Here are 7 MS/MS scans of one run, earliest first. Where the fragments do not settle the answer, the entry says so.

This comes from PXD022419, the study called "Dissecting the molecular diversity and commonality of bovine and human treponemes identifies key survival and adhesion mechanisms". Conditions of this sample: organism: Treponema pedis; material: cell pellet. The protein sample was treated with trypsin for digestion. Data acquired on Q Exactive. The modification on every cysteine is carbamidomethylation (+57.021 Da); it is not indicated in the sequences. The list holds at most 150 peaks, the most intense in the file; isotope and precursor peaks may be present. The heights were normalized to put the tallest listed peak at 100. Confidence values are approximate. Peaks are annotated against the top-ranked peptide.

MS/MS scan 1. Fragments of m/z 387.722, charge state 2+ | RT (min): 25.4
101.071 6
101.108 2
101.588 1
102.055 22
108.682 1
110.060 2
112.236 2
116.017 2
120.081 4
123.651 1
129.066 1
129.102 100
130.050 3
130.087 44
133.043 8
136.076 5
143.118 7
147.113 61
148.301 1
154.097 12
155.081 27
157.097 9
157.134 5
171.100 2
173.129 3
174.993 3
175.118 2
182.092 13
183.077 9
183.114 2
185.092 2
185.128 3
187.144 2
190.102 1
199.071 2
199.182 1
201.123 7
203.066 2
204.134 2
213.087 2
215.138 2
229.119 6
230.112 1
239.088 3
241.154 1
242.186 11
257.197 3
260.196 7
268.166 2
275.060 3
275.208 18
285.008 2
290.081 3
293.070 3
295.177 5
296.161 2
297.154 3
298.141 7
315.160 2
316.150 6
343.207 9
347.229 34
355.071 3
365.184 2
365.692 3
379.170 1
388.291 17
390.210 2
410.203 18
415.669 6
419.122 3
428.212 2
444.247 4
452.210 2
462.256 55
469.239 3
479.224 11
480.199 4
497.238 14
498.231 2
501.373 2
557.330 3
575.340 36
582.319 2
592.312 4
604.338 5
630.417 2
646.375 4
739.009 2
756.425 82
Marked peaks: 147.113 is y1 +K | 260.196 is y2 +L | 347.229 is y3 +S | 462.256 is y4 +D | 575.340 is y5 +L | 646.375 is y6 +A | 428.212 is b4 | 129.102 is y1-18 | 130.087 is y1-17 | 242.186 is y2-18 | 444.247 is y4-18 | 557.330 is y5-18 | 182.092 is b2-18 | 183.077 is b2-17 | 295.177 is b3-18 | 296.161 is b3-17 | 410.203 is b4-18 | 497.238 is b5-18 | 101.071 is a1 | 298.141 is internal LDS-18 | 316.150 is internal LDS | 101.108 is immonium K
Proposed peptides:
#1 QALDSLK: 99%
Elemental formula: C33H59N9O12; Measured neutral mass: 773.429 Da; Order taken from the database: none

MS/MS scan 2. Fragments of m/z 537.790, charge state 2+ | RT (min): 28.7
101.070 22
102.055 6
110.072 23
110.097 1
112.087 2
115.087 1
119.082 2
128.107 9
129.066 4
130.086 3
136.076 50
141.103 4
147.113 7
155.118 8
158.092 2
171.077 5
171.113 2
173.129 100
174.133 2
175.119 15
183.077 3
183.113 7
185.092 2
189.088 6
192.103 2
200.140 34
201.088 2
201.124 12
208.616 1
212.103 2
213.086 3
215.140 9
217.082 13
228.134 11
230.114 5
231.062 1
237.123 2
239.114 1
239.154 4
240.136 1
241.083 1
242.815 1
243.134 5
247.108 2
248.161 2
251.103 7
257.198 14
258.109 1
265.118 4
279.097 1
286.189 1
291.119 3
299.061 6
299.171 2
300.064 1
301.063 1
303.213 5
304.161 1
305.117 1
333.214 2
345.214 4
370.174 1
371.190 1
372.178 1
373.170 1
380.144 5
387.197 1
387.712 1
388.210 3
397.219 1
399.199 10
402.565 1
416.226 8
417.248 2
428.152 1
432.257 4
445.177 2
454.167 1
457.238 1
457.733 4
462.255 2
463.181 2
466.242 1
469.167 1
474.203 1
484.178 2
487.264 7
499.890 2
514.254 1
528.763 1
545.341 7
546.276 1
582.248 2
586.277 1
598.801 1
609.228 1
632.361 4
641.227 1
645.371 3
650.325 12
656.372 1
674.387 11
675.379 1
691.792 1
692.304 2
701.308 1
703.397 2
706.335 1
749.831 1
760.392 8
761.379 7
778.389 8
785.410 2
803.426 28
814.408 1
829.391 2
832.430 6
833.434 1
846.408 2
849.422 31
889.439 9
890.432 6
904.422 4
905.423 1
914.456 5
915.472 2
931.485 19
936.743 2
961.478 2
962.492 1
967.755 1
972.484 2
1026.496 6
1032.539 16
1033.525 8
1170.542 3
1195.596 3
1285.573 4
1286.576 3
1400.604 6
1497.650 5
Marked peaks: 147.113 is y1 +K | 333.214 is y3 +SV | 462.255 is y4 +E | 632.361 is y6 +GI | 703.397 is y7 +A | 832.430 is y8 +E | 961.478 is y9 +E | 243.134 is b2 +IE | 372.178 is b3 +E | 829.391 is b8 | 130.086 is y1-17 | 215.140 is a2 | 102.055 is immonium E | 833.434 is y8 iso1
Proposed peptides:
#1 IEEAGIESVK: 90%
Elemental formula: C46H79N11O18; Measured neutral mass: 1073.565 Da; Order taken from the database: G5-I6
Looks chimeric with: LPDDGSHEDANTALR (3+), giving 175.119 is y1 | 645.371 is y6 | 760.392 is y7 | 889.439 is y8 | 1026.496 is y9 | 1170.542 is y11 | 1285.573 is y12 | 1400.604 is y13 | 1497.650 is y14

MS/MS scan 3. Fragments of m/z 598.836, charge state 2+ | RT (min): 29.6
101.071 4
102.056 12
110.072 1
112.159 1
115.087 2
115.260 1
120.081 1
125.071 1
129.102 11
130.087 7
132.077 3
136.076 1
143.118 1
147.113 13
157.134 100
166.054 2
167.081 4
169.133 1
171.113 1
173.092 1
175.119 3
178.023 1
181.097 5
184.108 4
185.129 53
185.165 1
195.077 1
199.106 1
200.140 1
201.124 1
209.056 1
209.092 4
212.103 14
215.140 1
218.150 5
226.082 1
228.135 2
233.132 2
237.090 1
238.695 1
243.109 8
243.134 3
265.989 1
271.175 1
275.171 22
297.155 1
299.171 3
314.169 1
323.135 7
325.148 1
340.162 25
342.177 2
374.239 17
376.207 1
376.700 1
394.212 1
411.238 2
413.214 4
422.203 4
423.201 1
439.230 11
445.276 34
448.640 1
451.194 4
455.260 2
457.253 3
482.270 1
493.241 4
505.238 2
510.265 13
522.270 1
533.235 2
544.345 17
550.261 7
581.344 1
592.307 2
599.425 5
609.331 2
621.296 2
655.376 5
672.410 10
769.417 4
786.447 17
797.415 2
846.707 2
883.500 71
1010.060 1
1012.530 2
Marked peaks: 147.113 is y1 +K | 218.150 is y2 +A | 275.171 is y3 +G | 374.239 is y4 +V | 445.276 is y5 +A | 544.345 is y6 +V | 672.410 is y7 +Q | 786.447 is y8 +N | 883.500 is y9 +P | 185.129 is b2 +AL | 314.169 is b3 +E | 129.102 is y1-18 | 130.087 is y1-17 | 200.140 is y2-18 | 201.124 is y2-17 | 655.376 is y7-17 | 769.417 is y8-17 | 157.134 is a2 | 143.118 is internal VA-28 | 171.113 is internal VA | 184.108 is internal PN-28 | 212.103 is internal PN | 215.140 is internal LE-28 | 228.135 is internal QV | 243.109 is internal NQ | 243.134 is internal LE | 299.171 is internal QVA | 340.162 is internal PNQ | 342.177 is internal NQV | 413.214 is internal NQVA | 439.230 is internal PNQV | 510.265 is internal PNQVA | 609.331 is internal PNQVAV | 101.071 is immonium Q | 102.056 is immonium E
Proposed peptides:
#1 ALEPNQVAVGAK: 99%
Elemental formula: C52H89N15O17; Measured neutral mass: 1195.657 Da; Order taken from the database: A1-L2

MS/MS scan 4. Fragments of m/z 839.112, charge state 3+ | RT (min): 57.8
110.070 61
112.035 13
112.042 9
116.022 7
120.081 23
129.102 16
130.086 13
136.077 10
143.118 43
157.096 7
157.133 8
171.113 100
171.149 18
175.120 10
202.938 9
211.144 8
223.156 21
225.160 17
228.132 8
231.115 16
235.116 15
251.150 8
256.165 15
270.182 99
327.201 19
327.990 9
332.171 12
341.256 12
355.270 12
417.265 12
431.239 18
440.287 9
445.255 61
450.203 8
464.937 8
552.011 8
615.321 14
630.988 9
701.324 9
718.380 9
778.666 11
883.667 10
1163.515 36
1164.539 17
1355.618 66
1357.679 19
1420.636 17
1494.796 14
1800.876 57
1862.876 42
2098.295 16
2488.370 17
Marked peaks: 431.239 is y3 +HFK | 615.321 is y5 +PS | 171.113 is b2 +VA | 270.182 is b3 +V | 129.102 is y1-18 | 130.086 is y1-17 | 701.324 is y12-18^2 | 143.118 is a2 | 256.165 is internal VVG | 327.201 is internal AVVG | 332.171 is internal PPH | 445.255 is internal LPPH | 110.070 is immonium H | 120.081 is immonium F
Proposed peptides:
#1 VAVVGLLPPHIPM[+15.9949]WEASSPSHFK: 60%
#2 another sequence or form: 40%
Measured neutral mass: 2514.314 Da

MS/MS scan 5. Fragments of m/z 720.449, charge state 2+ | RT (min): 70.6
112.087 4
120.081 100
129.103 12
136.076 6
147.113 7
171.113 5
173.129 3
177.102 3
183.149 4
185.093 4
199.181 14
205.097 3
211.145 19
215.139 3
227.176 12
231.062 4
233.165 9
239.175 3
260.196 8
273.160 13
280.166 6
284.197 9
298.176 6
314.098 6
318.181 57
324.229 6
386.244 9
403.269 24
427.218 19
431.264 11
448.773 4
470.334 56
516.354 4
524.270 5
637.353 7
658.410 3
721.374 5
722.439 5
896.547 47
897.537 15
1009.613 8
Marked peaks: 147.113 is y1 +K | 260.196 is y2 +I | 470.334 is y4 +PI | 896.547 is y8 | 448.773 is y8^2 | 171.113 is b2 +LG | 318.181 is b3 +F | 431.264 is b4 +I | 129.103 is y1-18 | 403.269 is a4 | 177.102 is internal GF-28 | 183.149 is internal LP-28 | 185.093 is internal PS | 199.181 is internal IL-28 | 205.097 is internal GF | 211.145 is internal LP | 227.176 is internal IL | 280.166 is internal LPS-18 | 298.176 is internal LPS | 324.229 is internal ILP | 427.218 is internal PSIE | 524.270 is internal PSIEP | 637.353 is internal PSIEPI | 120.081 is immonium F
Proposed peptides:
#1 LGFILPSIEPIIK: 99%
Elemental formula: C71H118N14O17; Measured neutral mass: 1438.883 Da; Order taken from the database: L1-G2, P6-E9, P10-I11

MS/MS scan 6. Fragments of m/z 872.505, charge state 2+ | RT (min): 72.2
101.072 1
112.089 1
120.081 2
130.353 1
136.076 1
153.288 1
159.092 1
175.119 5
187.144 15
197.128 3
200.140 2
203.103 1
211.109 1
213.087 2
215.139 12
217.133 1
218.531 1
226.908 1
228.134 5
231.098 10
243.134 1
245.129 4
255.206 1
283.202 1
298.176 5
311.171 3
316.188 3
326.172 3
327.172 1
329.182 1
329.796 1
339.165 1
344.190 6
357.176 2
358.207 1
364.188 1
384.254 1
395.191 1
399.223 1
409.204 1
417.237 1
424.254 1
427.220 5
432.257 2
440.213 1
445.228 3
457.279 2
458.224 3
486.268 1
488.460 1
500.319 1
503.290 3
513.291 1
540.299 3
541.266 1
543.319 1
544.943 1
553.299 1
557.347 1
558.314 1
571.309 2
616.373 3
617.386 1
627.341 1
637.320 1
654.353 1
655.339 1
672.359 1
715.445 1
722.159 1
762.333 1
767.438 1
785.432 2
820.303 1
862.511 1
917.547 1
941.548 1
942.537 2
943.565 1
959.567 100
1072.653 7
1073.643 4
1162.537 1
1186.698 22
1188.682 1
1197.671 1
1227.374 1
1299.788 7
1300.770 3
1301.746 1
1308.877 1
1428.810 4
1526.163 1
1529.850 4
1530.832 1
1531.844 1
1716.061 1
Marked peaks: 175.119 is y1 +R | 432.257 is y4 +GSI | 503.290 is y5 +A | 616.373 is y6 +L | 715.445 is y7 +V | 862.511 is y8 +F | 959.567 is y9 +P | 1072.653 is y10 +I | 1186.698 is y11 +N | 1299.788 is y12 +L | 1428.810 is y13 +E | 1529.850 is y14 +T | 215.139 is b2 +TL | 316.188 is b3 +T | 445.228 is b4 +E | 558.314 is b5 +L | 672.359 is b6 +N | 785.432 is b7 +I | 358.207 is y3-17 | 486.268 is y5-17 | 941.548 is y9-18 | 942.537 is y9-17 | 197.128 is b2-18 | 298.176 is b3-18 | 427.220 is b4-18 | 540.299 is b5-18 | 654.353 is b6-18 | 655.339 is b6-17 | 767.438 is b7-18 | 187.144 is a2 | 417.237 is a4 | 200.140 is internal LN-28 | 203.103 is internal TE-28 | 213.087 is internal TE-18 | 217.133 is internal PF-28 | 228.134 is internal LN | 231.098 is internal TE | 243.134 is internal EL | 245.129 is internal PF | 329.182 is internal LAGS | 339.165 is internal ELN-18 | 357.176 is internal ELN | 457.279 is internal IPFV | 458.224 is internal TELN | 120.081 is immonium F
Proposed peptides:
#1 TLTELNIPFVLAGSIR: 99%
Elemental formula: C80H134N20O23; Measured neutral mass: 1742.995 Da; Order taken from the database: T1-L2, G13-I15

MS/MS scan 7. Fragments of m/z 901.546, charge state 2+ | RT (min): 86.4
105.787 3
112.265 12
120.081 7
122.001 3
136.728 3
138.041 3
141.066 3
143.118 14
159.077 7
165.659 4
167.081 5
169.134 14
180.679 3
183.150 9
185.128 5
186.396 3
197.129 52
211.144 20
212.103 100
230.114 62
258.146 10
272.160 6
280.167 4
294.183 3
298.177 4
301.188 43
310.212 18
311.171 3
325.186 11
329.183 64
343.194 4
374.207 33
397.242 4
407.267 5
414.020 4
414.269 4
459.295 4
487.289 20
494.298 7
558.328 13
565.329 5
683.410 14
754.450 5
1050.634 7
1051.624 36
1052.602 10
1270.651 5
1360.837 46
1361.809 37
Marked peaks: 294.183 is y2 +FK | 407.267 is y3 +L | 494.298 is y4 +S | 1051.624 is y9 | 1360.837 is y12 +PVI | 159.077 is b2 +AS | 230.114 is b3 +A | 329.183 is b4 +V | 141.066 is b2-18 | 212.103 is b3-18 | 311.171 is b4-18 | 301.188 is a4 | 169.134 is internal PV-28 | 183.150 is internal IP-28 | 185.128 is internal LA | 197.129 is internal PV | 211.144 is internal IP | 258.146 is internal SAV | 272.160 is internal LAS | 310.212 is internal VIP | 374.207 is internal PLY | 558.328 is internal PLYLA | 683.410 is internal PVIPLY | 120.081 is immonium F
Proposed peptides:
#1 ASAVIPVIPLYLASLFK: 99%
Elemental formula: C89H144N18O21; Measured neutral mass: 1801.077 Da; Order taken from the database: A1-S2, P6-I8, P9-A13, F16-K17